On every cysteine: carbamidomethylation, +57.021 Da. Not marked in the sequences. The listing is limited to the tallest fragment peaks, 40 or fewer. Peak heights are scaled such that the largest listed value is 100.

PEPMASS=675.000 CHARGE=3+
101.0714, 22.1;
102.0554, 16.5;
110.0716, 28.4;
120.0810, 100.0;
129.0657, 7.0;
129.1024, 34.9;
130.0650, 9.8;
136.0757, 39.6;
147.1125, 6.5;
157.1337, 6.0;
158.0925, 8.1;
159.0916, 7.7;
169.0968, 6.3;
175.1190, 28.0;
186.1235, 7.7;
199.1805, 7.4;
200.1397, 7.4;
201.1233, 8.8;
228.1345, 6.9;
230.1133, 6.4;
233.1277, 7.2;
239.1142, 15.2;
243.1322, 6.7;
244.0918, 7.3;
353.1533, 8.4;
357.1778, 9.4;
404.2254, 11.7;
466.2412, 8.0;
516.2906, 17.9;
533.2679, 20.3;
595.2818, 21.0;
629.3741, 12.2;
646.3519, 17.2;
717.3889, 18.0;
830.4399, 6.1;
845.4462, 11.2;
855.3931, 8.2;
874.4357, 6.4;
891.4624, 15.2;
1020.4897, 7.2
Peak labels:
mz,ion
136.0757,Y immonium
175.1190,y1
101.0714,Q immonium
533.2679,y5
717.3889,y7
646.3519,y6
102.0554,E immonium
404.2254,y4
845.4462,y8
357.1778,b3
201.1233,a2
158.0925,y1-NH3
159.0916,W immonium
230.1133,internal-TAG
Best match: IDQWLEQYTQAIETAGR at M+1, probability 55%; or IDQWLEQ[+0.9840]YTQAIETAGR, probability 35%; or something unlisted, probability 10%
Protein: Lymphocyte-specific protein 1 (LSP1, P33241) | Organism: Homo sapiens | Observed mass: 2021.978 Da (M+1 peak)

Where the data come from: Origin (species): Homo sapiens. Experimental condition: material: peripheral blood mononuclear cells; treatment: inflammatory stimulation; extract: nuclear proteins; method: Q Exactive LC-MS/MS. Proteins were subjected to digestion with trypsin. The method of fragmentation was HCD.